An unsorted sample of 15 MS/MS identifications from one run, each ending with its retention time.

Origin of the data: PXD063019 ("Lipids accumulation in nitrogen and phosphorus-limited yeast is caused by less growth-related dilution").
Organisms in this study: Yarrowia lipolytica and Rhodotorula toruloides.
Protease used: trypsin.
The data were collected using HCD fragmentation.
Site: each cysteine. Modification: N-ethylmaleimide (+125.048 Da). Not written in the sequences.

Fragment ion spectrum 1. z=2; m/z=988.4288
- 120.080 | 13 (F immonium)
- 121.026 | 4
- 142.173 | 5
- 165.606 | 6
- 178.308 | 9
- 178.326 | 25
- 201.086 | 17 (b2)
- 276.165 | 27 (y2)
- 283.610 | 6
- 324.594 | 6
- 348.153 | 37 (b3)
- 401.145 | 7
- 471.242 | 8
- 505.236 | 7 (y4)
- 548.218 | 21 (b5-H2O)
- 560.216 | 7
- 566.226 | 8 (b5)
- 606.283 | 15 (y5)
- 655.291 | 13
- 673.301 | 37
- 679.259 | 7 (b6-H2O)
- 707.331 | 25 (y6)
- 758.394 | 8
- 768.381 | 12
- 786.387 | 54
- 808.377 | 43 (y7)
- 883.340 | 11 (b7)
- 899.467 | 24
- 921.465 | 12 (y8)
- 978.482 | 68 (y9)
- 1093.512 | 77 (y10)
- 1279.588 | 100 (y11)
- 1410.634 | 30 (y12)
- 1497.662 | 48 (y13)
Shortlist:
#1 AEFMSMWDGLTTTNDTR	confident, 99%
tR = 81.0 min

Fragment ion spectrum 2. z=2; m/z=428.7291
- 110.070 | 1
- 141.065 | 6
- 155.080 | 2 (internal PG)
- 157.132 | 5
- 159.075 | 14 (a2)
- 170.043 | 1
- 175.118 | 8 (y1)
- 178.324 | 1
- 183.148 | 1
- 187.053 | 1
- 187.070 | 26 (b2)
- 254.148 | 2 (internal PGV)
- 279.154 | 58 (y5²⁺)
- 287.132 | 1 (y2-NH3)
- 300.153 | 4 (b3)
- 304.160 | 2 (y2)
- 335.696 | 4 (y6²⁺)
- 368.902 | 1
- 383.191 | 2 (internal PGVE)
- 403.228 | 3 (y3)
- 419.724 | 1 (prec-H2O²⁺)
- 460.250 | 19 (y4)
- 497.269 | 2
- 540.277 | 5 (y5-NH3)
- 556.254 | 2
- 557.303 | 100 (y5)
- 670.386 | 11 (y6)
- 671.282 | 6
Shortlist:
#1 GELPGVER	confident, 99%
tR = 33.0 min

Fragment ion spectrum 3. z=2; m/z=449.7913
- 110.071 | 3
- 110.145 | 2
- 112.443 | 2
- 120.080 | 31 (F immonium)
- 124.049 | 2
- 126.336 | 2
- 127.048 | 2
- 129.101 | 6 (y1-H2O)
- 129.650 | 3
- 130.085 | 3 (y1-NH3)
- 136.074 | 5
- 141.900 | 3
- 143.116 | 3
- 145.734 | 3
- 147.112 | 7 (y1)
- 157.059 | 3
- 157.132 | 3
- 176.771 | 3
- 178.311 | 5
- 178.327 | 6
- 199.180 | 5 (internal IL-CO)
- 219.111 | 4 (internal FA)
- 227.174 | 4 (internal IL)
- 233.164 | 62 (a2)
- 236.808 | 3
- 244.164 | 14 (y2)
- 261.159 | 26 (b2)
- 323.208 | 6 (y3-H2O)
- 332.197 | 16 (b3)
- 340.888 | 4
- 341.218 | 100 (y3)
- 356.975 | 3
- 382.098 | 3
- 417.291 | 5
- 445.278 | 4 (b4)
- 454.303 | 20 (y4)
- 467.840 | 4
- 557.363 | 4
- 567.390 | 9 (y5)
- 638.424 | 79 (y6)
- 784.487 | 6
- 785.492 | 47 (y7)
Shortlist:
#1 IFAILPPK	confident, 99%
tR = 66.4 min

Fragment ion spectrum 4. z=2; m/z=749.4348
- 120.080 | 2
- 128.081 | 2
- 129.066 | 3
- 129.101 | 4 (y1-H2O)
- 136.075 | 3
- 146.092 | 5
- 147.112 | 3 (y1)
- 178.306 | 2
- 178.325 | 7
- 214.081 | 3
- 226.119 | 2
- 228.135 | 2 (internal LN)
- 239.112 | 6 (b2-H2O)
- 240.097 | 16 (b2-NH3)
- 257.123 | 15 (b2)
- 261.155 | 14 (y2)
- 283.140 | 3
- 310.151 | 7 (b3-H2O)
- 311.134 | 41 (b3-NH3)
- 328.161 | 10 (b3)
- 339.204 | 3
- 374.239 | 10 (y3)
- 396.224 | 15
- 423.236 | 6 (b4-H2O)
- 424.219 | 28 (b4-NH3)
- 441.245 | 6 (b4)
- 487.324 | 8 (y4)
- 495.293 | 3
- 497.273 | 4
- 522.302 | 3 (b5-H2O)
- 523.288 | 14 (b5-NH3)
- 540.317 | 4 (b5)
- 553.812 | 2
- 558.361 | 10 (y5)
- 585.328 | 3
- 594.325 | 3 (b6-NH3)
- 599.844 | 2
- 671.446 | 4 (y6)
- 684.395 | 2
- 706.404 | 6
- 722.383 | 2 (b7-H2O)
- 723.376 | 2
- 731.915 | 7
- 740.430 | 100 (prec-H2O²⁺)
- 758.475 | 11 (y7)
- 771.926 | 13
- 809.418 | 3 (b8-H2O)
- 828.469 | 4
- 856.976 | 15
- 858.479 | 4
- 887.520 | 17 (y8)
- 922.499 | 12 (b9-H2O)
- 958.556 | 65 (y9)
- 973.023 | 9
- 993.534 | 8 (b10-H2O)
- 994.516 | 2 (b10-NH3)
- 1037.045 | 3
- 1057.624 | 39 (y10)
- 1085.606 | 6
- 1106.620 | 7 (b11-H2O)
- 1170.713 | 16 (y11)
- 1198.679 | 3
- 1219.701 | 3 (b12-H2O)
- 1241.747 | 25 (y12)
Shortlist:
#1 QQALVAESIALLNK	confident, 99%
tR = 75.3 min

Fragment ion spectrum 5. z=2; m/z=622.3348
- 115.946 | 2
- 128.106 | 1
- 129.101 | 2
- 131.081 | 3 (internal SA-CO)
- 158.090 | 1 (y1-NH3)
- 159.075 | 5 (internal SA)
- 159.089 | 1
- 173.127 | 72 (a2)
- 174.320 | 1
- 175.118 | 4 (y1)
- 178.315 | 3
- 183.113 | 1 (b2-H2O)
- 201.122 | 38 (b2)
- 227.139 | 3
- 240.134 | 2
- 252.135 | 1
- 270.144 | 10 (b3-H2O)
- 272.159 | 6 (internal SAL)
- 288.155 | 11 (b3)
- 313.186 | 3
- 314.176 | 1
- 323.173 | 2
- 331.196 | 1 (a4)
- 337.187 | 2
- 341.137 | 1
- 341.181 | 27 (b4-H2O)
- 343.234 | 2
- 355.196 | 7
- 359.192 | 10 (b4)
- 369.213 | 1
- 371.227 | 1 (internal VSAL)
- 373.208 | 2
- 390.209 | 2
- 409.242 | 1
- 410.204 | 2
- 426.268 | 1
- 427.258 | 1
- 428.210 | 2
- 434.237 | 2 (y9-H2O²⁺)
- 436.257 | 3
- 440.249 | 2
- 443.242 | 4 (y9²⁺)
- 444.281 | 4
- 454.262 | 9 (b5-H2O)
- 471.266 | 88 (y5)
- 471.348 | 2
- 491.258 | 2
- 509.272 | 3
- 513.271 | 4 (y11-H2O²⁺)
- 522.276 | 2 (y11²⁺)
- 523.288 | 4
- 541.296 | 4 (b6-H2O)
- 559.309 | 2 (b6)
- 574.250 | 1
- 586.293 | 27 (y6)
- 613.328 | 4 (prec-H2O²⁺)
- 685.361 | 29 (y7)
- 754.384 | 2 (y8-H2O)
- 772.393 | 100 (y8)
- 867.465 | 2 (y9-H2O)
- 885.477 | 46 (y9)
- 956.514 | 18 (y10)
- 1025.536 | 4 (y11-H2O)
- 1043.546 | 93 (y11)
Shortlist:
#1 TVSALSVDPAGAR	confident, 99%
tR = 45.2 min

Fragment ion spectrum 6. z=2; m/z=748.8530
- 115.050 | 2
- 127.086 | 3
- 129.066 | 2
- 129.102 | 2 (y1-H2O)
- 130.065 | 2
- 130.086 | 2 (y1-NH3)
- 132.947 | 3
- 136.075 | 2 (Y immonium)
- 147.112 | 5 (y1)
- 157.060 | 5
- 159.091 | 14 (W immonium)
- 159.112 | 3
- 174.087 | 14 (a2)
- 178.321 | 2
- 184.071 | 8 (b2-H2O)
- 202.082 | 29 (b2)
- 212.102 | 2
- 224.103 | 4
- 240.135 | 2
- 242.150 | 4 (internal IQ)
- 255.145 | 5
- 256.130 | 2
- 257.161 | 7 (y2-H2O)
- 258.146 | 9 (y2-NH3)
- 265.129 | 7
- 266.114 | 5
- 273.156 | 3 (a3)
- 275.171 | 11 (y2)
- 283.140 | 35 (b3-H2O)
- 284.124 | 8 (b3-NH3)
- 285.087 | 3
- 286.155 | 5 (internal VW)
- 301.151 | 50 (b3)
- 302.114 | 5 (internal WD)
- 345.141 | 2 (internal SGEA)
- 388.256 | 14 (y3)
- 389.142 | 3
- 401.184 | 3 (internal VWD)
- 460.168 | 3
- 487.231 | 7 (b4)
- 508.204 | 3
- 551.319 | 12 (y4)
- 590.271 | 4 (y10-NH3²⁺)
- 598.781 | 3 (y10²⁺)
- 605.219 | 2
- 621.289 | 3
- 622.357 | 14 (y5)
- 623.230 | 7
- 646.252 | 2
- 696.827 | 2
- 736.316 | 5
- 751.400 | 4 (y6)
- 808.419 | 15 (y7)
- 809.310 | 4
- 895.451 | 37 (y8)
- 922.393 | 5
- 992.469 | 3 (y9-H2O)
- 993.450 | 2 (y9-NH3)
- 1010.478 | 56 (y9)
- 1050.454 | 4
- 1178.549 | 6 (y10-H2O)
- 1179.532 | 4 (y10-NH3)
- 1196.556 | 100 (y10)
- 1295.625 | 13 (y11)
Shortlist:
#1 NSVWDSGEAYIQK	confident, 99%
tR = 54.0 min

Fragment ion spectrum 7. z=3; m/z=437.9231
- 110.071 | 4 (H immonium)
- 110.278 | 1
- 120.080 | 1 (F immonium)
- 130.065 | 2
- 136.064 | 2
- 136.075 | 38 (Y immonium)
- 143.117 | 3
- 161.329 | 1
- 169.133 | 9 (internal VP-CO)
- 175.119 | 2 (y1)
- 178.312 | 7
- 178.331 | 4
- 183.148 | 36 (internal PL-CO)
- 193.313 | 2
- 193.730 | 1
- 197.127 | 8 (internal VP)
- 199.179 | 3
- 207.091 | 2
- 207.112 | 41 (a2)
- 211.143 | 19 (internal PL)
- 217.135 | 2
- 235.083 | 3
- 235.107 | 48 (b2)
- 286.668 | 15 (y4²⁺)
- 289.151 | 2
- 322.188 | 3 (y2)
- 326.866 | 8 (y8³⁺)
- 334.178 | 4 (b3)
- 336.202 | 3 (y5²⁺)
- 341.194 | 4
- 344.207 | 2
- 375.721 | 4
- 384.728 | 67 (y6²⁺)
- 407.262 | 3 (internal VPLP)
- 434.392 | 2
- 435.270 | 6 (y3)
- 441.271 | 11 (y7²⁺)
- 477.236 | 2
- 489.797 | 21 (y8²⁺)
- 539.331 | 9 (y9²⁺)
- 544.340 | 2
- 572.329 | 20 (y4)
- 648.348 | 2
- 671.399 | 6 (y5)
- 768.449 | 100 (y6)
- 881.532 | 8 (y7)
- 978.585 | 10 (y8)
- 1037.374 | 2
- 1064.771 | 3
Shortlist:
#1 YAVPLPVHIFR	confident, 99%
tR = 74.9 min

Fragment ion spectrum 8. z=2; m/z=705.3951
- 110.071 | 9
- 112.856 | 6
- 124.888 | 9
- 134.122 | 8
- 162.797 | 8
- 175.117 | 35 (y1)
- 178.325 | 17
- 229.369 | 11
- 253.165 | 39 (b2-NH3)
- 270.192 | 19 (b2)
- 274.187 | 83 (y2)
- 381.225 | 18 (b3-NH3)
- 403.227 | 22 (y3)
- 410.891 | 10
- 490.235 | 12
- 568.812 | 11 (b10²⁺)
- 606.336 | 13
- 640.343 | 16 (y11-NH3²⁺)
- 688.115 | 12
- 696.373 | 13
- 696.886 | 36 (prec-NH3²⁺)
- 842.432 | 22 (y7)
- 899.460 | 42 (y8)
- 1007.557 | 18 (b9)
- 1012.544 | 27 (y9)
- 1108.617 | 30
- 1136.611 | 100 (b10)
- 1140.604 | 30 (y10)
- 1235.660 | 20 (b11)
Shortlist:
#1 LRQLGPNVEEVR	confident, 99%
tR = 37.6 min

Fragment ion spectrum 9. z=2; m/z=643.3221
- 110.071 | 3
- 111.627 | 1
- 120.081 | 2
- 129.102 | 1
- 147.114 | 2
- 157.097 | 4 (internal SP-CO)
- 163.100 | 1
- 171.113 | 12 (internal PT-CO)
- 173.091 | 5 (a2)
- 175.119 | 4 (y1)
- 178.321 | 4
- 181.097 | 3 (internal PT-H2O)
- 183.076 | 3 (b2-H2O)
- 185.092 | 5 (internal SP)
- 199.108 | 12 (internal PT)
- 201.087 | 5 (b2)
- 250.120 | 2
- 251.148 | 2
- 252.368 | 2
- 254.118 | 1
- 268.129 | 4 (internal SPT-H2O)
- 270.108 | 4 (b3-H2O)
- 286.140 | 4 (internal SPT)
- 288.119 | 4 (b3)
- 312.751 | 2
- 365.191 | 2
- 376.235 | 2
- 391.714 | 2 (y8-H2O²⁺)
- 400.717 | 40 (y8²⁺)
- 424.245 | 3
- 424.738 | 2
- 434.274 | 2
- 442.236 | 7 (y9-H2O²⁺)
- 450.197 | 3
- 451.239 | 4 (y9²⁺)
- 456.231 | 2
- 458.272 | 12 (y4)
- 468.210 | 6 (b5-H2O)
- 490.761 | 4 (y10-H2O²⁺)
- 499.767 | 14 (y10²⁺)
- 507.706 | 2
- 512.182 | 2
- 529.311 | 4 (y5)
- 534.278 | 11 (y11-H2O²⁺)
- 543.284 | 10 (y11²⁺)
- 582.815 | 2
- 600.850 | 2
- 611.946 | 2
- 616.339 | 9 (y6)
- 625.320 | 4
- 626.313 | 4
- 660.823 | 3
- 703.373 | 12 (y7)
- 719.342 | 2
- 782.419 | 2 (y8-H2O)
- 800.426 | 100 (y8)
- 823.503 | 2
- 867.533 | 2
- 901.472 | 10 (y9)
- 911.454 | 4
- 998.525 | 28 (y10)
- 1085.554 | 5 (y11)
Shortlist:
#1 EASPTPSSAPSVR	confident, 99%
tR = 27.4 min

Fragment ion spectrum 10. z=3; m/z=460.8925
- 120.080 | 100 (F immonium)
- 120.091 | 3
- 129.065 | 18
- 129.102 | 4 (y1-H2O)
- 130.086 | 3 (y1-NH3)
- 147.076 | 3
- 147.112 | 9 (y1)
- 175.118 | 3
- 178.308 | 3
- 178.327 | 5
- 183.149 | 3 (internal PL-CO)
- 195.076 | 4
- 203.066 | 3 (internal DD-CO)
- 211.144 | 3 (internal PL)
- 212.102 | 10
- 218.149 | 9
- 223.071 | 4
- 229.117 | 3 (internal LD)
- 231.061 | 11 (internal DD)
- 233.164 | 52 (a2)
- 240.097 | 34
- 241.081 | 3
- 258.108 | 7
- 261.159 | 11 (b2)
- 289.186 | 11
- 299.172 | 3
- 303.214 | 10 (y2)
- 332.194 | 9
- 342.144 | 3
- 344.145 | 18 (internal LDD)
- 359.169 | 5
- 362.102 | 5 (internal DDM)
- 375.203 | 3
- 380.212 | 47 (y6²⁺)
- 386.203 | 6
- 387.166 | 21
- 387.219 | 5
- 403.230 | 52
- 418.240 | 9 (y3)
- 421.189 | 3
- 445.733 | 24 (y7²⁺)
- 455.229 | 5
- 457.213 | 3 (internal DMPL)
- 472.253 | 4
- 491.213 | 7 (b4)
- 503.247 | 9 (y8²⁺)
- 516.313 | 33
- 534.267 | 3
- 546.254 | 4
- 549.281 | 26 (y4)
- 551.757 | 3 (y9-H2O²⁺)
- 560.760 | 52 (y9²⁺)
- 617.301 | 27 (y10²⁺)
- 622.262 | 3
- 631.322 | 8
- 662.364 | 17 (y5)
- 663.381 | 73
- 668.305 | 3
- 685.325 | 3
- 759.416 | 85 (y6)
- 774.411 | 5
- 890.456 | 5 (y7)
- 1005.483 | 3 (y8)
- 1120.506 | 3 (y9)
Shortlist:
#1 FLDDMPLMDRK	confident, 99%
tR = 64.1 min

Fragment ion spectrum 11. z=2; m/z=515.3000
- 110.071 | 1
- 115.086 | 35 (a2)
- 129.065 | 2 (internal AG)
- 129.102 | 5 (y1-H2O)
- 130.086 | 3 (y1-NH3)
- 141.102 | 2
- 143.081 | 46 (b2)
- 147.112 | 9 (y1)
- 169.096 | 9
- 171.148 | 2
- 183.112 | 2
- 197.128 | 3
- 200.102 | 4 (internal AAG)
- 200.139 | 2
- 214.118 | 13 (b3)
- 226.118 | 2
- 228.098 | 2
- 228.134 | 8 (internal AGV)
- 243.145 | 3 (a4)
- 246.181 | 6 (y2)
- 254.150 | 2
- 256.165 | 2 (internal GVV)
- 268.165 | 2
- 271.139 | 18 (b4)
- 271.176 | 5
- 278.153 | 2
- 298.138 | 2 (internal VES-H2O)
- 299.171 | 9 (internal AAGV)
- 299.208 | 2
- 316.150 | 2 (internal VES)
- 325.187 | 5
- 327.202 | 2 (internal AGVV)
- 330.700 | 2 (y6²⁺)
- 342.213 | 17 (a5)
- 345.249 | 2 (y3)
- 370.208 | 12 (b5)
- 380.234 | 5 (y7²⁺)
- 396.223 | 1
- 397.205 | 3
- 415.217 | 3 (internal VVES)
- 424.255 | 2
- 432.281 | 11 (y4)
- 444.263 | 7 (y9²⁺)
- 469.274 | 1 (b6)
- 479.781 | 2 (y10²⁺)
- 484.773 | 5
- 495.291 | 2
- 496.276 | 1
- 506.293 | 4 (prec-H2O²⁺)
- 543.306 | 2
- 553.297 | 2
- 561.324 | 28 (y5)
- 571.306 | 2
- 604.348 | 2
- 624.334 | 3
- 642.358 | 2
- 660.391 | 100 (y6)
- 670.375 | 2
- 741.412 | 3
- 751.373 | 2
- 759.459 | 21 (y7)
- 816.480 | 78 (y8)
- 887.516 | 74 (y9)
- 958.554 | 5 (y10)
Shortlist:
#1 AAAGVVESVVK	confident, 99%
tR = 42.6 min

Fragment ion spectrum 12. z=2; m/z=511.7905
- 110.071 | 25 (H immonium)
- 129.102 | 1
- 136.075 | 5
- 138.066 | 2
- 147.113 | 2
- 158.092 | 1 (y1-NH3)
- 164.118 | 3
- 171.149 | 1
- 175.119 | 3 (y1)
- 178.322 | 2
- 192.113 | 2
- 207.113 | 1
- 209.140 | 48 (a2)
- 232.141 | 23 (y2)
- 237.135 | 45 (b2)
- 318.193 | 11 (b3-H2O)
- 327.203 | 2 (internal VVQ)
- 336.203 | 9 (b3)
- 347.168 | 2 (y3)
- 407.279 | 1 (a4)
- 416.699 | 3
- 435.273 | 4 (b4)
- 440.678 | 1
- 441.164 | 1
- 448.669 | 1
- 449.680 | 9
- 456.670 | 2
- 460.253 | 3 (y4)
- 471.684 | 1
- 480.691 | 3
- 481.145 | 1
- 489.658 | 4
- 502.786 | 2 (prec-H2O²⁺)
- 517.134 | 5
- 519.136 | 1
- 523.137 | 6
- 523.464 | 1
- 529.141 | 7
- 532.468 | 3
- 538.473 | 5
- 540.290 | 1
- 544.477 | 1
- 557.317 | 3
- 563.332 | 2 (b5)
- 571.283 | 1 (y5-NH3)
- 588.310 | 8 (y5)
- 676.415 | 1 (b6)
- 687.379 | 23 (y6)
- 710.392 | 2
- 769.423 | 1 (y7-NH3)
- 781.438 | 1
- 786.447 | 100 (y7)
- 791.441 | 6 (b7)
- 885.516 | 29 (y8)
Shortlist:
#1 HVVVQLDGR	confident, 99%
tR = 31.9 min

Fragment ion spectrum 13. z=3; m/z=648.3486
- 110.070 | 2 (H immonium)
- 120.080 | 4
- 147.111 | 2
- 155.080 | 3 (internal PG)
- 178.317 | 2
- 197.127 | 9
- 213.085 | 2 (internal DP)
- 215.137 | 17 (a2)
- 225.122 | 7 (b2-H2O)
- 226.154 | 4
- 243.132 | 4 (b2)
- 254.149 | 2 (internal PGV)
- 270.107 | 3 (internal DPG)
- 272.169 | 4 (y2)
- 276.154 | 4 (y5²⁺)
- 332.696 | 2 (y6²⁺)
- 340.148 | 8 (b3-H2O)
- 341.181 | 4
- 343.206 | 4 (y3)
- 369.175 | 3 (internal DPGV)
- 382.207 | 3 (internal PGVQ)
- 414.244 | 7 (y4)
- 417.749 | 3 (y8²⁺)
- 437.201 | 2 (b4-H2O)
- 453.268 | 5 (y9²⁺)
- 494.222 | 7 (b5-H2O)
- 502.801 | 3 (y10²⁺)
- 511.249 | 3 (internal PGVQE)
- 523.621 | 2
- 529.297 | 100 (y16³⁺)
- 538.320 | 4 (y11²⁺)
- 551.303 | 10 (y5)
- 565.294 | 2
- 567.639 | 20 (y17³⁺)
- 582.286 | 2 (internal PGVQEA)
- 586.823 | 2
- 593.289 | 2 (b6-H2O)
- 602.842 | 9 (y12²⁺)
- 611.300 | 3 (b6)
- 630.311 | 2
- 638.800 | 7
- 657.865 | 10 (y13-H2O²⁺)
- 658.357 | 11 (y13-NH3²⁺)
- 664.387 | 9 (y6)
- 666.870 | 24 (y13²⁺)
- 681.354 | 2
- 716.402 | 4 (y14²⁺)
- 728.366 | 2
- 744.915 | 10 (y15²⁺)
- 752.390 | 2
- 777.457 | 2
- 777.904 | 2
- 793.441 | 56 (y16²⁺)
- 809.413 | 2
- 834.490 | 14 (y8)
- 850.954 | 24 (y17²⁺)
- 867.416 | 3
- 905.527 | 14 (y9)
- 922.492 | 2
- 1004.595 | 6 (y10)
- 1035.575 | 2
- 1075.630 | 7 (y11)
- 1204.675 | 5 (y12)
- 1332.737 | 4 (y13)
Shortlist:
#1 EIDPGVQEAVAGIIHAAPR	confident, 99%
tR = 78.3 min

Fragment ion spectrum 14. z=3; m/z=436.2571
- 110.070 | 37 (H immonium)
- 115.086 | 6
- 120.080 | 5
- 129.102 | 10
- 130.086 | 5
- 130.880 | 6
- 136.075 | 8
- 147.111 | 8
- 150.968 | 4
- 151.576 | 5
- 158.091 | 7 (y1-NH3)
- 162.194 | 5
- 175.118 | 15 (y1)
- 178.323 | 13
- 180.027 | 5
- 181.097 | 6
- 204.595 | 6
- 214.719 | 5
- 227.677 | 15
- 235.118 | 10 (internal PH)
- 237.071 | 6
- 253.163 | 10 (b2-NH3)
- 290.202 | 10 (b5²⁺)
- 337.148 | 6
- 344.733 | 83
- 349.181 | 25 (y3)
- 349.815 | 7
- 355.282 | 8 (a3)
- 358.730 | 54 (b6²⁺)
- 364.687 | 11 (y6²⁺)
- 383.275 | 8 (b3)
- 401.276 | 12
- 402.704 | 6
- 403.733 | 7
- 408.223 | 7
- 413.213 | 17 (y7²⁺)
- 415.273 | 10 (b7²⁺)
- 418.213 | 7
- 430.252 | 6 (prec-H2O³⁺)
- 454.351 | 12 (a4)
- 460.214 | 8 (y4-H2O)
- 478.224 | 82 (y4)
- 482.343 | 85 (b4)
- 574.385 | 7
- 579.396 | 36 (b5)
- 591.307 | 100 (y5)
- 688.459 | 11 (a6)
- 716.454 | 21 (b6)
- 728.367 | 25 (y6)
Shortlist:
#1 IRLVPHLESSR	confident, 99%
tR = 38.7 min

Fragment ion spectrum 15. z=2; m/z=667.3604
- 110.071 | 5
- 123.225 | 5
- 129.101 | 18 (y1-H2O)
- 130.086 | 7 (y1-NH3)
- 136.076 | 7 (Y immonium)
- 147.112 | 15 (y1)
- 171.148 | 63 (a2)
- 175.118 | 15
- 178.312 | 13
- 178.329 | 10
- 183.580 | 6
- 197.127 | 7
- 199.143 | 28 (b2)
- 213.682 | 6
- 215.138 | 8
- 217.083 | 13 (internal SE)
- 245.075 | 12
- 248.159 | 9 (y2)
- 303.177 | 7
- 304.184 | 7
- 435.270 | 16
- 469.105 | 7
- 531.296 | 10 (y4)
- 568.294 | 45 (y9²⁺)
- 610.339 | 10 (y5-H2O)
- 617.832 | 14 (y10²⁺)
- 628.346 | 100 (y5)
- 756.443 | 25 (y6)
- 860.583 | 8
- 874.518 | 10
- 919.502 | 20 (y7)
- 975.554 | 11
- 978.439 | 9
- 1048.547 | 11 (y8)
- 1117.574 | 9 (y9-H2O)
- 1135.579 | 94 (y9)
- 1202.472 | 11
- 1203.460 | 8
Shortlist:
#1 VVSEYKPPWTK	confident, 99%
tR = 44.2 min